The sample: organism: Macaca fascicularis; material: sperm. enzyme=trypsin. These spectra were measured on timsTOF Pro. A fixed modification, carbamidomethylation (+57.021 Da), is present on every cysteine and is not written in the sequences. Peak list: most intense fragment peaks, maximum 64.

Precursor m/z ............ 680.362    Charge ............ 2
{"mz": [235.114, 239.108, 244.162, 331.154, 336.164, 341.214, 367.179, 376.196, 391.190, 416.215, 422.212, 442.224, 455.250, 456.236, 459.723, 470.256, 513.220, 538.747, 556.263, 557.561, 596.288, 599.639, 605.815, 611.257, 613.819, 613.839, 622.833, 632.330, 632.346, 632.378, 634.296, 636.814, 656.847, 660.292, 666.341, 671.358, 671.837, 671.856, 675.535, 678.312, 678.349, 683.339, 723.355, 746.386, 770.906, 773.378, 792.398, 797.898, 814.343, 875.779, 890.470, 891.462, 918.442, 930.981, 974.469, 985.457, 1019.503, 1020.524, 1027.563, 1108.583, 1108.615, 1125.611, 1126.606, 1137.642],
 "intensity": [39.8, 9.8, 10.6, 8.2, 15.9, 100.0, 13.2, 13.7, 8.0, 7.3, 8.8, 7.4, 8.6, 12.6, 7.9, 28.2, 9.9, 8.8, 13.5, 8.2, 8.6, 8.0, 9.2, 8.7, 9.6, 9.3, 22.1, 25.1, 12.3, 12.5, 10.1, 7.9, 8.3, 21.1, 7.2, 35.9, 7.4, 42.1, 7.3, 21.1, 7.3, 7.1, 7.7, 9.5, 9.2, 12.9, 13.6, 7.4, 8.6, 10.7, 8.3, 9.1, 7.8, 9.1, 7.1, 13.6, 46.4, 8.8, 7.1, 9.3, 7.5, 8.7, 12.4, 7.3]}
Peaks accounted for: 244.162 = y2, 341.214 = y3, 470.256 = y4, 456.236 = y8²⁺, 1125.611 = y10, 235.114 = b2, 336.164 = b3, 678.312 = b6, 890.470 = b8, 1019.503 = b9, 1108.583 = y10-NH3, 622.833 = y11-H2O²⁺, 660.292 = b6-H2O, 773.378 = b7-H2O, 671.358 = p-H2O²⁺, 671.856 = p-NH3²⁺, 442.224 = int NDLV
Putative peptide: PHTINDLVEPPK (confidence 99%)
Modified residues: none
Matched intensity: 50%
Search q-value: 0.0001
Cleavage: one end was not made by the enzyme
Residues the ladder does not order: P1-H2, N5-D6, L7-V8, P11-K12